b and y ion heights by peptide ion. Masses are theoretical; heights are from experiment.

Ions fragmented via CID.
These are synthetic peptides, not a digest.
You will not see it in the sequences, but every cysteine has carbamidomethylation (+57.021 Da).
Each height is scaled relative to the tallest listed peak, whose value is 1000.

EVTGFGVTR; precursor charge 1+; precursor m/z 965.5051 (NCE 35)
(276.167,20) [y2]|(330.166,20) [b3]|(387.187,20) [b4]|(432.257,80) [y4]|(534.256,20) [b5]|(579.325,40) [y5]|(591.277,60) [b6]|(636.346,120) [y6]
(690.346,50) [b7]|(737.394,1000) [y7]|(791.393,30) [b8]|(836.462,810) [y8]

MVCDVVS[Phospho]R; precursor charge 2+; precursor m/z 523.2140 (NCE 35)
(175.119,120) [y1]|(231.116,640) [b2]|(328.144,130) [y5^2+]|(342.117,350) [y2]|(391.147,380) [b3]|(408.160,860) [y6^2+]|(441.186,420) [y3]|(457.694,410) [y7^2+]
(506.174,700) [b4]|(540.254,80) [y4]|(605.242,390) [b5]|(655.281,520) [y5]|(704.311,340) [b6]|(815.312,1000) [y6]|(871.309,140) [b7]|(914.380,40) [y7]

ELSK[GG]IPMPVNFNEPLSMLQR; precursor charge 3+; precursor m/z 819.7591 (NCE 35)
(303.178,30) [y2]|(330.166,20) [b3]|(416.262,50) [y3]|(422.739,160) [y7^2+]|(544.282,20) [y9^2+]|(547.302,90) [y4]|(555.305,30) [b9^2+]|(572.304,40) [b4]
(612.326,10) [b10^2+]|(617.816,60) [y10^2+]|(634.334,180) [y5]|(674.838,60) [y11^2+]|(685.388,380) [b5]|(742.882,30) [b12^2+]|(747.418,50) [y6]|(772.898,1000) [y13^2+]
(782.441,30) [b6]|(807.403,80) [b13^2+]|(838.418,40) [y14^2+]|(844.471,720) [y7]|(855.930,10) [b14^2+]|(886.945,740) [y15^2+]|(912.472,50) [b15^2+]|(913.481,190) [b7]
(943.487,380) [y16^2+]|(955.988,10) [b16^2+]|(973.514,120) [y8]|(1064.556,80) [y17^2+]|(1078.050,30) [b18^2+]|(1087.556,130) [y9]|(1108.072,330) [y18^2+]|(1109.602,180) [b9]
(1142.079,30) [b19^2+]|(1223.645,20) [b10]|(1234.625,30) [y10]|(1348.668,40) [y11]|(1613.799,20) [b13]

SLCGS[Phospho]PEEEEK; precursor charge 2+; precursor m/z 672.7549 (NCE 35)
(201.123,30) [b2]|(276.155,60) [y2]|(361.154,80) [b3]|(405.198,50) [y3]|(418.175,20) [b4]|(464.171,10) [y7^2+]|(492.682,10) [y8^2+]|(534.241,40) [y4]
(572.697,1000) [y9^2+]|(585.174,50) [b5]|(629.239,100) [y10^2+]|(663.283,650) [y5]|(760.336,170) [y6]|(811.269,10) [b7]|(927.334,50) [y7]|(940.312,20) [b8]
(984.356,260) [y8]|(1069.354,20) [b9]|(1144.386,80) [y9]|(1198.397,30) [b10]

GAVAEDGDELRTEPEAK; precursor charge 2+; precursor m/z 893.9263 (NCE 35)
(299.171,20) [b4]|(428.214,30) [b5]|(444.245,480) [y4]|(536.785,40) [y9^2+]|(543.241,60) [b6]|(573.288,20) [y5]|(594.299,10) [y10^2+]|(600.262,20) [b7]
(607.786,10) [b12^2+]|(622.810,280) [y11^2+]|(672.307,20) [b13^2+]|(674.336,90) [y6]|(680.323,150) [y12^2+]|(715.289,80) [b8]|(720.834,20) [b14^2+]|(744.844,100) [y13^2+]
(780.363,240) [y14^2+]|(785.355,20) [b15^2+]|(820.874,70) [b16^2+]|(829.897,230) [y15^2+]|(830.437,330) [y7]|(844.332,30) [b9]|(865.416,80) [y16^2+]|(943.521,170) [y8]
(957.416,40) [b10]|(1072.563,390) [y9]|(1113.517,150) [b11]|(1187.590,50) [y10]|(1214.565,70) [b12]|(1244.612,570) [y11]|(1343.607,1000) [b13]|(1359.639,200) [y12]
(1440.660,20) [b14]|(1488.681,100) [y13]|(1559.718,90) [y14]|(1569.703,330) [b15]|(1640.740,130) [b16]|(1658.787,40) [y15]

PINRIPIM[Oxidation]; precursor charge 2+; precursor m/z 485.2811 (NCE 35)
(166.053,220) [y1]|(211.144,210) [b2]|(279.137,50) [y2]|(297.690,10) [b5^2+]|(325.187,40) [b3]|(346.216,180) [b6^2+]|(376.190,840) [y3]|(402.758,190) [b7^2+]
(436.755,30) [y7^2+]|(594.372,1000) [b5]|(645.375,70) [y5]|(691.425,30) [b6]|(759.418,760) [y6]|(804.509,440) [b7]|(872.502,80) [y7]

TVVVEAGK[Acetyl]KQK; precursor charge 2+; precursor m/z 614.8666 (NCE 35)
(201.123,190) [b2]|(275.171,60) [y2]|(300.192,270) [b3]|(351.219,20) [y6^2+]|(399.260,100) [b4]|(403.266,90) [y3]|(413.737,30) [b8^2+]|(415.740,50) [y7^2+]
(465.274,340) [y8^2+]|(514.809,1000) [y9^2+]|(528.303,50) [b5]|(564.343,90) [y10^2+]|(573.372,100) [y4]|(599.340,30) [b6]|(630.393,320) [y5]|(656.361,20) [b7]
(701.430,430) [y6]|(826.467,70) [b8]|(830.473,570) [y7]|(929.541,500) [y8]|(954.562,40) [b9]|(1028.610,310) [y9]|(1082.620,140) [b10]

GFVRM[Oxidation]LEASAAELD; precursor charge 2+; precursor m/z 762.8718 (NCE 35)
(247.129,20) [y2]|(376.171,20) [y3]|(447.209,30) [y4]|(460.267,10) [b4]|(460.737,20) [b8^2+]|(518.246,30) [y5]|(539.771,50) [b10^2+]|(575.290,150) [b11^2+]
(605.278,60) [y6]|(607.302,20) [b5]|(611.293,30) [y11^2+]|(639.811,1000) [b12^2+]|(660.827,70) [y12^2+]|(676.315,30) [y7]|(696.353,580) [b13^2+]|(720.386,50) [b6]
(734.361,400) [y13^2+]|(849.429,20) [b7]|(920.466,110) [b8]|(1007.498,40) [b9]|(1078.535,110) [b10]|(1149.572,140) [b11]|(1278.615,80) [b12]

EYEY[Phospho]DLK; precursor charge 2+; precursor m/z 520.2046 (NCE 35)
(147.113,30) [y1]|(260.197,410) [y2]|(293.113,30) [b2]|(374.152,650) [y5^2+]|(375.224,390) [y3]|(422.156,1000) [b3]|(455.683,90) [y6^2+]|(618.253,620) [y4]
(665.185,10) [b4]|(747.296,380) [y5]|(780.212,140) [b5]|(893.296,70) [b6]|(910.359,50) [y6]

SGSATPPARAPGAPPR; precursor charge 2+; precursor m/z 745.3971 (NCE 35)
(232.093,27) [b3]|(272.172,27) [y2]|(303.130,14) [b4]|(369.224,315) [y3]|(404.178,41) [b5]|(411.241,27) [y8^2+]|(440.262,41) [y4]|(446.759,27) [y9^2+]
(448.733,27) [b10^2+]|(495.286,27) [y10^2+]|(497.283,41) [y5]|(543.812,891) [y11^2+]|(561.289,27) [b13^2+]|(594.336,630) [y6]|(598.283,14) [b7]|(609.815,55) [b14^2+]
(629.854,55) [y13^2+]|(658.341,41) [b15^2+]|(665.373,425) [y7]|(673.370,137) [y14^2+]|(701.881,110) [y15^2+]|(821.474,27) [y8]|(825.421,233) [b9]|(896.458,219) [b10]
(989.564,27) [y10]|(1050.533,110) [b12]|(1086.617,192) [y11]|(1121.570,1000) [b13]|(1218.623,27) [b14]|(1315.675,82) [b15]